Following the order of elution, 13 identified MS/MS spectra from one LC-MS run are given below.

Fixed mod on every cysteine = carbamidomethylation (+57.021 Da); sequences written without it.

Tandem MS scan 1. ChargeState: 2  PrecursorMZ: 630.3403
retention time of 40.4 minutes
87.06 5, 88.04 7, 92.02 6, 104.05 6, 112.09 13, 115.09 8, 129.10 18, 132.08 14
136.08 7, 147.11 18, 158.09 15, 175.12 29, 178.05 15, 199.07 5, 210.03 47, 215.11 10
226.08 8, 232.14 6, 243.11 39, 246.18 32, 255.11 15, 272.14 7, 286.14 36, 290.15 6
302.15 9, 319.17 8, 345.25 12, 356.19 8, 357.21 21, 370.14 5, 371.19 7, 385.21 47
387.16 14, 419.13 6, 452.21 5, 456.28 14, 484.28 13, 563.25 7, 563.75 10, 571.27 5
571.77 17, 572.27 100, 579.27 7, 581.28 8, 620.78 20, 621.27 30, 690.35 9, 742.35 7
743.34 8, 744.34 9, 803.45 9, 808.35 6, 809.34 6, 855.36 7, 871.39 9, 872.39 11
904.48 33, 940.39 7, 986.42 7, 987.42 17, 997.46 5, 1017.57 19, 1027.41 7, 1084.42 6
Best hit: NQITITNDKGR
Match confidence: almost certain, 99%
Backbone bonds with an ion: 5 of 10 | Order taken from the database: N1-Q2, T4-I5, T6-K9
Fragment matches: {"87.06": "a1", "88.04": "imm(D)", "112.09": "imm(R-NH3)", "158.09": "y1-NH3", "175.12": "y1", "215.11": "a2", "226.08": "b2-NH3", "232.14": "y2", "243.11": "b2", "356.19": "b3", "456.28": "QITI internal", "690.35": "y6", "904.48": "y8", "1017.57": "y9"}

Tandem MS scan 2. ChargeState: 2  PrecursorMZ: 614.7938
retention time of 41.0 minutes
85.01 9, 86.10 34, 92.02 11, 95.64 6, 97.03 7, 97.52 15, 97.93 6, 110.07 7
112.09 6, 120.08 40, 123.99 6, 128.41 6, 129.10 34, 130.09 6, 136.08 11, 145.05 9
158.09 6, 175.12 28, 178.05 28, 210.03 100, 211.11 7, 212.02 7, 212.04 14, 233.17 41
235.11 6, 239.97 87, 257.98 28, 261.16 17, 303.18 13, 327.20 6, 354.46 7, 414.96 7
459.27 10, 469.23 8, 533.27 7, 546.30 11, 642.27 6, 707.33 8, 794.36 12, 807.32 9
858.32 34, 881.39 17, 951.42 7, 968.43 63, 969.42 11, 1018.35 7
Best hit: FLSSSSSSSSPR
Match confidence: almost certain, 99%
Backbone bonds with an ion: 6 of 11 | From protein: Cytosolic sulfotransferase 9 (STO9, Q9FX55) | Order taken from the database: F1-L2, S8-P11
Fragment matches: {"86.10": "imm(L/I)", "112.09": "imm(R-NH3)", "120.08": "imm(F)", "158.09": "y1-NH3", "175.12": "y1", "233.17": "a2", "261.16": "b2", "533.27": "y5", "707.33": "y7", "794.36": "y8", "881.39": "y9", "968.43": "y10"}

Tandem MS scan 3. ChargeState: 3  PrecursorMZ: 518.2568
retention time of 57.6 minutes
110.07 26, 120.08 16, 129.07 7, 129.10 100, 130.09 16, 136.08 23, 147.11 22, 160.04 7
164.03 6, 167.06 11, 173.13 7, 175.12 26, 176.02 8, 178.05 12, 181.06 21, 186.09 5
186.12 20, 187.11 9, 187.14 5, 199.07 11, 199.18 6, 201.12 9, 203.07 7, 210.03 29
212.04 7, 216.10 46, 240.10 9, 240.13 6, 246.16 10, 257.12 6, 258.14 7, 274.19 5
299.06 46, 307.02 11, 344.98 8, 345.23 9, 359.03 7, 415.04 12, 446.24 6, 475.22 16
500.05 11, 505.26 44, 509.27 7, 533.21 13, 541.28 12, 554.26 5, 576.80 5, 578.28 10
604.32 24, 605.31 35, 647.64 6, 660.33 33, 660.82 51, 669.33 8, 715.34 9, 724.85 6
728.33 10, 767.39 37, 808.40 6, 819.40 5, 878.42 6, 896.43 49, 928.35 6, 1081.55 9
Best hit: SQQGAGKEYVCVAR
Match confidence: almost certain, 99%
Backbone bonds with an ion: 11 of 13 | Order taken from the database: S1-Q2, G6-K7
Fragment matches: {"129.07": "GA internal", "136.08": "imm(Y)", "175.12": "y1", "186.09": "QG internal", "186.12": "GK internal", "199.07": "b2-NH3", "216.10": "b2", "240.13": "KE-H2O internal", "246.16": "y2", "257.12": "QQ internal", "258.14": "KE internal", "345.23": "y3", "505.26": "y4", "541.28": "y9++", "576.80": "y10++", "604.32": "y5", "605.31": "y11++", "660.33": "y12-H2O++", "660.82": "y12-NH3++", "669.33": "y12++", "724.85": "y13-NH3++", "767.39": "y6", "878.42": "y7-H2O", "896.43": "y7", "1081.55": "y9"}

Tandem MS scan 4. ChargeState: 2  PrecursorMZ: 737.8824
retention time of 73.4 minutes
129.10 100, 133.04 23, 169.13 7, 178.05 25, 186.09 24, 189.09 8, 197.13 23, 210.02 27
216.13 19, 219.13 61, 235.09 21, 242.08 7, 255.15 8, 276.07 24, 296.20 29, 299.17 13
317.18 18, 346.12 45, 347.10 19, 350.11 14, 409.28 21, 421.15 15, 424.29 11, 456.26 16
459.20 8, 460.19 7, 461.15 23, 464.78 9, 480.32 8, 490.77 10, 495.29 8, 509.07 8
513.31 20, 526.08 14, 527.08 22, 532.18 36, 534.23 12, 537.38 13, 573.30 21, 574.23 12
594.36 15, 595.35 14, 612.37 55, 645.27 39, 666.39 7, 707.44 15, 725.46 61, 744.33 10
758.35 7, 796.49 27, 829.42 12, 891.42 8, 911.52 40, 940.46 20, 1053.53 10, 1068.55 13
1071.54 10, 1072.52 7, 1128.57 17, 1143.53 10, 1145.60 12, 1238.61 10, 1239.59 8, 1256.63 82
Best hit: TSKPVVIADCGQIS
Match confidence: almost certain, 99%
Backbone bonds with an ion: 10 of 13 | From protein: Peptidyl-prolyl cis-trans isomerase CYP19-1 (CYP19-1, Q38900) | Order taken from the database: T1-S2, P4-V5, I13-S14
Fragment matches: {"133.04": "imm(C(cam))", "189.09": "b2", "219.13": "y2", "296.20": "PVV internal", "299.17": "b3-H2O", "317.18": "b3", "346.12": "CGQ internal", "347.10": "ADC internal", "409.28": "PVVI internal", "424.29": "KPVV internal", "456.26": "b9++", "459.20": "CGQI internal", "460.19": "IADC internal", "461.15": "DCGQ internal", "480.32": "PVVIA internal", "495.29": "b5-H2O", "513.31": "b5", "594.36": "b6-H2O", "595.35": "b6-NH3", "612.37": "b6", "707.44": "b7-H2O", "725.46": "b7", "796.49": "b8", "911.52": "b9", "1053.53": "b10-H2O", "1071.54": "b10", "1128.57": "b11", "1238.61": "b12-H2O", "1239.59": "b12-NH3", "1256.63": "b12"}

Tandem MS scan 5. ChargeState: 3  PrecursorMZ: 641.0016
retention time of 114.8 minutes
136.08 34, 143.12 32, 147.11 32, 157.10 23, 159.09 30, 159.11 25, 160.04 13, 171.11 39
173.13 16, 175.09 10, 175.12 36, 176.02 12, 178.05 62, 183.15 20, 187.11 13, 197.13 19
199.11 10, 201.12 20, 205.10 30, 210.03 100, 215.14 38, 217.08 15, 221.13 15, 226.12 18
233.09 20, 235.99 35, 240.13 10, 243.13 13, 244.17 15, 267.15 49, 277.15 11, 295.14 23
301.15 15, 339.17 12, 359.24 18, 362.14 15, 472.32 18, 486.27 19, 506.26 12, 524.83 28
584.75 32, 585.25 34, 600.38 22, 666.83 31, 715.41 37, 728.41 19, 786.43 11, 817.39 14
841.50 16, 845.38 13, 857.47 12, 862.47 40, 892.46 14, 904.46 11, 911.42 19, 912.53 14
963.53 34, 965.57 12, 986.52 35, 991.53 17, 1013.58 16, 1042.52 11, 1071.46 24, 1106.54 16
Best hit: IEKAGGECLTFDQLALR
Match confidence: almost certain, 99%
Backbone bonds with an ion: 11 of 16 | Order taken from the database: K3-C8
Fragment matches: {"175.12": "y1", "215.14": "a2", "243.13": "b2", "359.24": "y3", "472.32": "y4", "600.38": "y5", "715.41": "y6", "817.39": "b15++", "845.38": "b8", "862.47": "y7", "904.46": "y16++", "963.53": "y8"}

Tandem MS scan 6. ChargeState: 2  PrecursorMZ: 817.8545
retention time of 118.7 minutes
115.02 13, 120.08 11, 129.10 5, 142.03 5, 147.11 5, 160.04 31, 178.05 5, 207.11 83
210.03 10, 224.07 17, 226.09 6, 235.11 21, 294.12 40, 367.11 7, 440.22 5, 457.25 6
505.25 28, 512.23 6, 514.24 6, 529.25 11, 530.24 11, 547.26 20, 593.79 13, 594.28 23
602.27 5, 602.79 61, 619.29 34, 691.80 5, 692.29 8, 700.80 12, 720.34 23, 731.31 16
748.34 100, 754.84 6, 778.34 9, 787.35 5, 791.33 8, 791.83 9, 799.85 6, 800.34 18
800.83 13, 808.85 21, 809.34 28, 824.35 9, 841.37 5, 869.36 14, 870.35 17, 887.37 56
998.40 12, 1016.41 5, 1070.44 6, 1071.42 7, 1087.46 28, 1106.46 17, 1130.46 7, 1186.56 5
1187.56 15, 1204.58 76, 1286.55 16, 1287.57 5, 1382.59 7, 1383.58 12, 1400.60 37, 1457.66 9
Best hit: KNEEQEEEEEDVK
Match confidence: highly likely, 85%
Backbone bonds with an ion: 3 of 12 | From protein: Uncharacterized protein AT4g03580 (At4g03580, Q9SY36) | Order taken from the database: K1-E7, E9-V12
Fragment matches: {"129.10": "y1-H2O", "147.11": "y1", "602.27": "y5-NH3", "619.29": "y5", "731.31": "y6-NH3", "748.34": "y6", "808.85": "prec-H2O++", "809.34": "prec-NH3++", "869.36": "b7-H2O", "870.35": "b7-NH3", "887.37": "b7", "998.40": "b8-H2O", "1016.41": "b8"}

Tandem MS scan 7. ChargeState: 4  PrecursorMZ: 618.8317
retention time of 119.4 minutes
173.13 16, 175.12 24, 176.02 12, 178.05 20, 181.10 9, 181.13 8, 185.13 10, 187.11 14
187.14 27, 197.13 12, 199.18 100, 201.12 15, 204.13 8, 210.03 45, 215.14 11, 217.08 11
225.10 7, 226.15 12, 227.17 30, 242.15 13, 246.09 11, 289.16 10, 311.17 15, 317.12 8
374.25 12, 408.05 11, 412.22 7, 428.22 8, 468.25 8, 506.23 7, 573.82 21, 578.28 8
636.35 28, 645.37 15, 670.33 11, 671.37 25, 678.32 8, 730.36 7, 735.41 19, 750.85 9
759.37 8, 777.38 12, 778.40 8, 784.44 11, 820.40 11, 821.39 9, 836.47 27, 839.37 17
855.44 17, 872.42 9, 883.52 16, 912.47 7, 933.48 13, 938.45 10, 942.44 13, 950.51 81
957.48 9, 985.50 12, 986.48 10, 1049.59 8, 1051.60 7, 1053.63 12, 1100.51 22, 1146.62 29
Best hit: LIGDAAKNQVAMNPVNTVFDAKR
Match confidence: highly likely, 90%
Backbone bonds with an ion: 9 of 22 | Order taken from the database: G3-N13, F19-D20, A21-K22
Fragment matches: {"175.12": "y1", "199.18": "a2", "227.17": "b2", "311.17": "NPV internal", "374.25": "y3", "412.22": "PVNT internal", "573.82": "y10++", "636.35": "y5", "735.41": "y6", "836.47": "y7", "933.48": "y8-NH3", "950.51": "y8", "1049.59": "y9", "1146.62": "y10"}

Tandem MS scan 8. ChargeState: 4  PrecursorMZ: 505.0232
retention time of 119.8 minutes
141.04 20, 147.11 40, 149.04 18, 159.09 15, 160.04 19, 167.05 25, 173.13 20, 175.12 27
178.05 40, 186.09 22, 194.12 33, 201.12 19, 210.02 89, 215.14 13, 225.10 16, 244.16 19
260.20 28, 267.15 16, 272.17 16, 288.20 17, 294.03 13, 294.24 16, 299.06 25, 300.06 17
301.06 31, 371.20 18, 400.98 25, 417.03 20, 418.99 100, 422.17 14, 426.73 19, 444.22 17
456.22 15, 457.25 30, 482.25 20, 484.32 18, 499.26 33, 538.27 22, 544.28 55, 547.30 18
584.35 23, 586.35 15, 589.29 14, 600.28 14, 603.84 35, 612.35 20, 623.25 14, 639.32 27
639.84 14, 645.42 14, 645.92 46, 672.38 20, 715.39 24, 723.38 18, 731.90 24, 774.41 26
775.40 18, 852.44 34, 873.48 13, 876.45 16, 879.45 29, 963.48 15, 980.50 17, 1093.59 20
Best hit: VNNAGVANALIQHEWRPK
Match confidence: almost certain, 99%
Backbone bonds with an ion: 10 of 17 | Order taken from the database: V1-G5, A7-A9, W15-R16
Fragment matches: {"147.11": "y1", "159.09": "imm(W)", "244.16": "y2", "426.73": "y6++", "456.22": "b5", "482.25": "y7-NH3++", "547.30": "y8++", "586.35": "y4", "603.84": "y9++", "715.39": "y5", "723.38": "y12-NH3++", "731.90": "y12++", "852.44": "y6", "963.48": "y7-NH3", "980.50": "y7", "1093.59": "y8"}

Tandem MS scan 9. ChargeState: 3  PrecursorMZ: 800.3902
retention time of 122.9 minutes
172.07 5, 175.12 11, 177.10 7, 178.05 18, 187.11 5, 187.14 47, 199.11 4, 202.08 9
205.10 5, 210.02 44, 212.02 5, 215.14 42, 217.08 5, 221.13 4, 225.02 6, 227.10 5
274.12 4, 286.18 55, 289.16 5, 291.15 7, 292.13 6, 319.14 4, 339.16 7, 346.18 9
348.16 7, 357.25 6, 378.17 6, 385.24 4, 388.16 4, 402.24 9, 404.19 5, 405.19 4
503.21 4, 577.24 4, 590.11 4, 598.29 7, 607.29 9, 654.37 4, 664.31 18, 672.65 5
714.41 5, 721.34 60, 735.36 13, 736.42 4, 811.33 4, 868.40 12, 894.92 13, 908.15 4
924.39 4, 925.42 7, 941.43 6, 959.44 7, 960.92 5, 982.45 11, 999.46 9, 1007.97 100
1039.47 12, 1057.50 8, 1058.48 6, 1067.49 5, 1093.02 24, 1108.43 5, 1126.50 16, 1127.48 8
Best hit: TIAVPEGFDYELYNRNDINR
Match confidence: highly likely, 90%
Backbone bonds with an ion: 9 of 19 | From protein: UDP-arabinopyranose mutase 1 (RGP1, Q9SRT9) | Order taken from the database: T1-I2, G7-D9, Y10-D17
Fragment matches: {"175.12": "y1", "177.10": "GF-CO internal", "187.14": "a2", "199.11": "PE-CO internal", "205.10": "GF internal", "215.14": "b2", "227.10": "PE internal", "286.18": "b3", "289.16": "y2", "357.25": "a4", "385.24": "b4", "402.24": "y3", "735.36": "y11++", "894.92": "y14++", "959.44": "y15++", "999.46": "b17++", "1007.97": "y16++", "1057.50": "y17++", "1093.02": "y18++"}
Likely co-fragmented peptide: GGGFGGGSSFGGGSGFSGGGFGGGGFGGGR/3 at m/z 800.34, with b3 172.07, b4 319.14, y4 346.18, y7 607.29, y8 664.31, y9 721.34, b10 811.33, y10 868.40, y11 925.42, y12 982.45, y13 1039.47, y14 1126.50

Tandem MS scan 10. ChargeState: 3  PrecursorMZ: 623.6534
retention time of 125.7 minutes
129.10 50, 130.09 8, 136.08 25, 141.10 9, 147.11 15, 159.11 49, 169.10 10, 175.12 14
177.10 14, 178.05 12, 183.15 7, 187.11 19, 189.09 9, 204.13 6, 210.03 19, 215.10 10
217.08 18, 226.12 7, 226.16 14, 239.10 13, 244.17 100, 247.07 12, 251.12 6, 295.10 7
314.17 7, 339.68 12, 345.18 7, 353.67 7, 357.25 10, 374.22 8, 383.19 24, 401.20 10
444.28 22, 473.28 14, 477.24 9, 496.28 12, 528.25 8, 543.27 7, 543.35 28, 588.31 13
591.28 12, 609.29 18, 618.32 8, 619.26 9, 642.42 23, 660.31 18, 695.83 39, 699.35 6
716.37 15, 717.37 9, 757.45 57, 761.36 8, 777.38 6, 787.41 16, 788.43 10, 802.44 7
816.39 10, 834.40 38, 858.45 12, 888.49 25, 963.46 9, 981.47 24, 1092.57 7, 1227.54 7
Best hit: TDKTYPAGFMDVVSIPK
Match confidence: almost certain, 99%
Backbone bonds with an ion: 13 of 16 | Order taken from the database: T1-D2, K3-Y5
Fragment matches: {"129.10": "y1-H2O", "130.09": "y1-NH3", "136.08": "imm(Y)", "141.10": "PA-CO internal", "147.11": "y1", "159.11": "VS-CO internal", "169.10": "PA internal", "187.11": "VS internal", "189.09": "a2", "215.10": "b4-NH3++", "217.08": "b2", "226.12": "PAG internal", "226.16": "y2-H2O", "244.17": "y2", "247.07": "MD internal", "314.17": "DVV internal", "353.67": "b6++", "357.25": "y3", "401.20": "DVVS internal", "444.28": "y4", "543.35": "y5", "591.28": "b5-H2O", "609.29": "b5", "619.26": "PAGFMD internal", "642.42": "y6", "757.45": "y7", "777.38": "b7", "816.39": "b8-H2O", "834.40": "b8", "888.49": "y8", "963.46": "b9-H2O", "981.47": "b9", "1092.57": "y10", "1227.54": "b11"}

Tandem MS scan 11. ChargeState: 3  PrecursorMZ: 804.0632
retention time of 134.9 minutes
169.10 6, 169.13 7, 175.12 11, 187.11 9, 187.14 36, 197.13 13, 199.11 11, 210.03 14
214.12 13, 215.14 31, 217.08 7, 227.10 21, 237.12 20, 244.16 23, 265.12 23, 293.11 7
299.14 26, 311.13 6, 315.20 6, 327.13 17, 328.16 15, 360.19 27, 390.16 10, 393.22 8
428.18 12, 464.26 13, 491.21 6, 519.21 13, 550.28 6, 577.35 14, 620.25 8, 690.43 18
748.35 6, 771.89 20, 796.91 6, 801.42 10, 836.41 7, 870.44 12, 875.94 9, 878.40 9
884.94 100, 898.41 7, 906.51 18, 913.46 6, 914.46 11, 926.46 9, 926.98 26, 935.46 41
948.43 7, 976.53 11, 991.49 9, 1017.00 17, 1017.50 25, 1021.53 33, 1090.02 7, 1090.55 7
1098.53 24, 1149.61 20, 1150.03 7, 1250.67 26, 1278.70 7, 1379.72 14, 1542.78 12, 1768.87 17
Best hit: LTYYTPEYETKDTDILAAFR
Match confidence: almost certain, 99%
Backbone bonds with an ion: 15 of 19 | Order taken from the database: L1-T2, T10-K11, T13-D14, A18-F19
Fragment matches: {"175.12": "y1", "187.14": "a2", "197.13": "b2-H2O", "199.11": "TP internal", "215.14": "b2", "217.08": "DT internal", "227.10": "PE internal", "237.12": "TY-CO internal", "265.12": "TY internal", "293.11": "EY internal", "299.14": "YY-CO internal", "327.13": "YY internal", "360.19": "b3-H2O", "390.16": "PEY internal", "393.22": "y3", "428.18": "TYY internal", "464.26": "y4", "491.21": "YTPE internal", "519.21": "PEYE internal", "577.35": "y5", "690.43": "y6", "748.35": "PEYETK internal", "771.89": "y13++", "836.41": "y14++", "875.94": "y15-H2O++", "884.94": "y15++", "906.51": "y8", "926.46": "y16-H2O++", "935.46": "y16++", "1017.00": "y17++", "1017.50": "y17++ M+1", "1021.53": "y9", "1090.02": "y18-NH3++", "1098.53": "y18++", "1250.67": "y11", "1379.72": "y12", "1542.78": "y13", "1768.87": "y15"}

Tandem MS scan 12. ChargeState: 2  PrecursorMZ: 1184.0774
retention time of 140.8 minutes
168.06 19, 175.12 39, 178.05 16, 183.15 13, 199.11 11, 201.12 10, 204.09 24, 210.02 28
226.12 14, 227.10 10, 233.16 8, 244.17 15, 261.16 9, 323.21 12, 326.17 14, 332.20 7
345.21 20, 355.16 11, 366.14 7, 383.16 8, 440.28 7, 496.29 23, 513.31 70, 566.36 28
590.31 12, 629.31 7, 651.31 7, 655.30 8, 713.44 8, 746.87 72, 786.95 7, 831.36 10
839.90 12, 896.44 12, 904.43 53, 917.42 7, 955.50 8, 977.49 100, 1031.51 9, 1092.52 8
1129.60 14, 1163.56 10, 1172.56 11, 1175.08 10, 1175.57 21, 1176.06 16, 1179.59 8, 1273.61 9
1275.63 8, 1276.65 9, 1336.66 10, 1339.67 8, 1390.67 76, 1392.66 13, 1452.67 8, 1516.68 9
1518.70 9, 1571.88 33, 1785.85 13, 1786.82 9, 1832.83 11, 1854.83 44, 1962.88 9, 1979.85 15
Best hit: FLALDEADRMLDMGFEPQIR
Match confidence: almost certain, 99%
Backbone bonds with an ion: 10 of 19 | Order taken from the database: F1-L2, L4-D5, A7-D8, M10-L11, M13-E16, P17-I19
Fragment matches: {"175.12": "y1", "199.11": "EP-CO internal", "226.12": "PQ internal", "227.10": "EP internal", "233.16": "a2", "261.16": "b2", "332.20": "b3", "355.16": "EPQ internal", "496.29": "y4-NH3", "513.31": "y4", "629.31": "b11-H2O++", "746.87": "y12++", "839.90": "y14++", "904.43": "y15++", "977.49": "y8", "1031.51": "b9", "1092.52": "y9", "1175.08": "prec-H2O++", "1175.57": "prec-NH3++", "1275.63": "b11", "1336.66": "y11", "1390.67": "b12", "1854.83": "b16"}

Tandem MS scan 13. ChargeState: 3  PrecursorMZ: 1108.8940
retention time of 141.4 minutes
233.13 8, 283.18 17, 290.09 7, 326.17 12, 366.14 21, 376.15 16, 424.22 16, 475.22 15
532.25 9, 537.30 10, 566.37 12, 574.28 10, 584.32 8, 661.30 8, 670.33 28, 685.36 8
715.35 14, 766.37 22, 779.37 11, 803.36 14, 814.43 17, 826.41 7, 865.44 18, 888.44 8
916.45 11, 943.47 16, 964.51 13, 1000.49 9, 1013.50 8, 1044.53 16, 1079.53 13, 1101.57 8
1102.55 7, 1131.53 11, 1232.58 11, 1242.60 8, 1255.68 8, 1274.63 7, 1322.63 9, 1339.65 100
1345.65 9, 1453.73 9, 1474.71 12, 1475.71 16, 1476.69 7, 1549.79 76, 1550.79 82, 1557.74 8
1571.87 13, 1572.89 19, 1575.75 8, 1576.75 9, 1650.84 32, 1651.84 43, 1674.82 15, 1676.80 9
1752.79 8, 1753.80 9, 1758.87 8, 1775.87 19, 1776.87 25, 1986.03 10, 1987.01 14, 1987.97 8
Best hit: GPKPGFMVEGMTLETVTPIPYDVVNDLKGGY
Match confidence: almost certain, 99%
Backbone bonds with an ion: 21 of 30 | Order taken from the database: G1-K3, P4-F6, P18-I19, N25-D26, K28-Y31
Fragment matches: {"283.18": "b3", "376.15": "PYD internal", "424.22": "y4", "475.22": "MTLE internal", "532.25": "PGFMV internal", "537.30": "y5", "574.28": "PYDVV internal", "584.32": "b6", "661.30": "PGFMVE internal", "670.33": "y12++", "715.35": "b7", "766.37": "y7", "779.37": "b15-H2O++", "814.43": "b8", "865.44": "y8", "888.44": "b17++", "943.47": "b9", "964.51": "y9", "1000.49": "b10", "1079.53": "y10", "1131.53": "b11", "1232.58": "b12", "1242.60": "y11", "1322.63": "y12-NH3", "1339.65": "y12", "1345.65": "b13", "1474.71": "b14", "1475.71": "b14 M+1", "1549.79": "y14", "1550.79": "y14 M+1", "1557.74": "b15-H2O", "1575.75": "b15", "1576.75": "b15 M+1", "1650.84": "y15", "1651.84": "y15 M+1", "1674.82": "b16", "1775.87": "b17", "1776.87": "b17 M+1", "1986.03": "b19"}

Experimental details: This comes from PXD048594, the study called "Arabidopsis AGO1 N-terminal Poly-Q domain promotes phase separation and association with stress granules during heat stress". Sample: Arabidopsis thaliana. Recorded for this sample: material: seedlings, GFP immunoprecipitate. The peptides result from digestion with trypsin. Note that the instrument was Q Exactive Plus.